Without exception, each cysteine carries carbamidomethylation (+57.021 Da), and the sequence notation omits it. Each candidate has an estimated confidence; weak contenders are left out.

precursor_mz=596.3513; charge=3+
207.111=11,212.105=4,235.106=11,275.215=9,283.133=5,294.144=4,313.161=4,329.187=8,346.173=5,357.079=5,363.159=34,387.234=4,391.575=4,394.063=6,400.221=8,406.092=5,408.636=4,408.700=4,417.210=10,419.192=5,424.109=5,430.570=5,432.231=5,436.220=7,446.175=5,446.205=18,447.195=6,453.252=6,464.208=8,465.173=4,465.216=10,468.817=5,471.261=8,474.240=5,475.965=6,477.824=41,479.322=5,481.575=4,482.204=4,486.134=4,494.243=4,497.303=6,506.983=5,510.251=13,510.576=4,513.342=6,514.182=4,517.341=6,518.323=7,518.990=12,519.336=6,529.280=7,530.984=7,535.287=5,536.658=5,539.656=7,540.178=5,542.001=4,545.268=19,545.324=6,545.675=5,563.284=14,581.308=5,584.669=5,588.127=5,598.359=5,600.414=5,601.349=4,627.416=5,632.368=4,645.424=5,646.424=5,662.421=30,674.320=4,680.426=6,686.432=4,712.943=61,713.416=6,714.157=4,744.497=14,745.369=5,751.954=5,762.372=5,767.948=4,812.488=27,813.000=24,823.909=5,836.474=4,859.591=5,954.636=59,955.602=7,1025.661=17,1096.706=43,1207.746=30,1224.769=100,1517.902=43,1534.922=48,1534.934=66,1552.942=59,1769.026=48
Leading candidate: YAQTVQAAPLVKIEKK [0.99]
Mods: none | Error: -1.8 ppm | Matched intensity: 58% | Cleavages seen: 11 of 15 | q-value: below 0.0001
Matched peaks: y4 (517.341); y5 (645.424); y6 (744.497); y8 (954.636); y8^2 (477.824); y9 (1025.661); y9^2 (513.342); y10 (1096.706); y11 (1224.769); y12^2 (662.421); y13^2 (712.943); y14 (1552.942); y15^2 (812.488); b2 (235.106); b3 (363.159); b4 (464.208); b5 (563.284); b7 (762.372); y5-H2O (627.416); y8-H2O^2 (468.817); y11-NH3 (1207.746); y14-H2O (1534.934); b4-H2O (446.205); b4-NH3 (447.195); b5-H2O (545.268); b6-NH3 (674.320); a2 (207.111); a4 (436.220); a5 (535.287); AQTV internal (400.221)

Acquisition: The material is from Caulobacter vibrioides NA1000. Conditions of this sample: strain: NA1000; medium: PYE. Proteins were proteolysed with trypsin. Tandem mass spectra were obtained on timsTOF Pro.